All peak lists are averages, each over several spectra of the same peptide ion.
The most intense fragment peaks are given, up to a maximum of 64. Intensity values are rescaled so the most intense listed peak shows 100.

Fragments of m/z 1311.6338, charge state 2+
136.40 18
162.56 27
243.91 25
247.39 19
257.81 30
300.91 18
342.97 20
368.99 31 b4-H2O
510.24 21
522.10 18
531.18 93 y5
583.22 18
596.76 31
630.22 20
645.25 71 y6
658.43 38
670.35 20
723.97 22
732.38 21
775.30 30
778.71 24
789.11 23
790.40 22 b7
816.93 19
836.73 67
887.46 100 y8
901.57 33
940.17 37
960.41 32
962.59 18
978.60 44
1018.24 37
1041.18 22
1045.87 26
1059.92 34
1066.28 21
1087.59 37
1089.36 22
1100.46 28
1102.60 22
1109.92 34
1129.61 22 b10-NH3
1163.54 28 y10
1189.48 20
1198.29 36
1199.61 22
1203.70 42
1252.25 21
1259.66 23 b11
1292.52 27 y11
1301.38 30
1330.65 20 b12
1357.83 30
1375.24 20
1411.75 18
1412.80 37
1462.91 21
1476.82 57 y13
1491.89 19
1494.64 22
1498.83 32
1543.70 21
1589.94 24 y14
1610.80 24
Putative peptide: SAVEQQM(ox)NELLAEYLLENPTDAK, probability 0.90
Elemental formula: C112H180N28O42S
Monoisotopic mass: 2621.2531 Da
Share of listed intensity explained: 27%
Bonds covered: 9 of 22
From protein: DNA gyrase subunit B (gyrB, P0AES6)
Location: 347-369
Protein's organism: Escherichia coli
Order not shown by the fragments: S1-M7, N8-E9, Y14-L15, L16-E17, P19-K23

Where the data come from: The origin of the sample is Escherichia coli. Fragmentation was done with HCD. Low-resolution MS/MS; allow 0.5 m/z on fragment masses.